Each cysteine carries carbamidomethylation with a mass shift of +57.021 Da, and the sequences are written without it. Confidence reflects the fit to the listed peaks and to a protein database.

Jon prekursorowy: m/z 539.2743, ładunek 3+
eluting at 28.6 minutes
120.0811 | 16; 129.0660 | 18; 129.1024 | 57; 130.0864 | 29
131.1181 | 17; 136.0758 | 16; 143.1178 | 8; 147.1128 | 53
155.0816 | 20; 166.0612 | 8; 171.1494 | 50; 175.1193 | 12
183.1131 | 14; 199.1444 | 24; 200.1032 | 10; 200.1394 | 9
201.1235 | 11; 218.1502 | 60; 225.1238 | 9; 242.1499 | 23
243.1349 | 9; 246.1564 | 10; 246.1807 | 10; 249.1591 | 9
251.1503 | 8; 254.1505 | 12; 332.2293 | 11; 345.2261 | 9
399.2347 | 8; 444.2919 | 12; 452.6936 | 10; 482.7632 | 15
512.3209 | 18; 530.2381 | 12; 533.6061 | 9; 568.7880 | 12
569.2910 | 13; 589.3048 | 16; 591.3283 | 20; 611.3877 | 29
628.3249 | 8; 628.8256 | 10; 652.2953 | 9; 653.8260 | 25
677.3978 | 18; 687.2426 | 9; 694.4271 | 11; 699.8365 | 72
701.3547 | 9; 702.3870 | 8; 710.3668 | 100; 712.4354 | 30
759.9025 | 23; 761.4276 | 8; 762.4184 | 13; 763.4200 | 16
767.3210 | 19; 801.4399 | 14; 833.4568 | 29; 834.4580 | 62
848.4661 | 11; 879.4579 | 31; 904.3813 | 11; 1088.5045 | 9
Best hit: RIELVTHDDGFDAK (secure)
Chemical formula: C70H110N20O24
Monoisotopic mass: 1614.8002 Da
Precursor mass error: +0.5 ppm
Bond coverage: 9 of 13
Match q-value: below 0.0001
Source protein: ABC transporter permease (H16_B0061, Q0K557)
Location: 73-86
Taxon: Cupriavidus necator
Observed mass: 1614.801 Da
Residues the ladder does not order: R1-E3, D9-G10, F11-D12
Peak labels: b12++ at 699.84; y2 at 218.15; y1-H2O at 129.10; y1 at 147.11; b6 at 712.44; y1-NH3 at 130.09; b5 at 611.39; y7 at 767.32; b4 at 512.32; F immonium at 120.08; b8++ at 482.76; b10++ isotope at 569.29; b10++ at 568.79; y8 at 904.38; y2-NH3 at 201.12; b6-H2O at 694.43; y8++ at 452.69; y2-H2O at 200.14; y6 at 652.30; b3 at 399.23

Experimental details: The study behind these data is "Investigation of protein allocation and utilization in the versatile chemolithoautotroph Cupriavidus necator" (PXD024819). Source organism: Cupriavidus necator H16. Bead-beating lysis in urea/TEAB, DTT reduction, chloroacetamide alkylation, Lys-C and trypsin digestion, SPE cleanup; nanoLC C18 (50 cm) 90 min gradient on Q Exactive HF, data-dependent top-8 acquisition, label-free. The proteins were cleaved with trypsin. Instrument used: Q Exactive HF. Fragmentation used: HCD.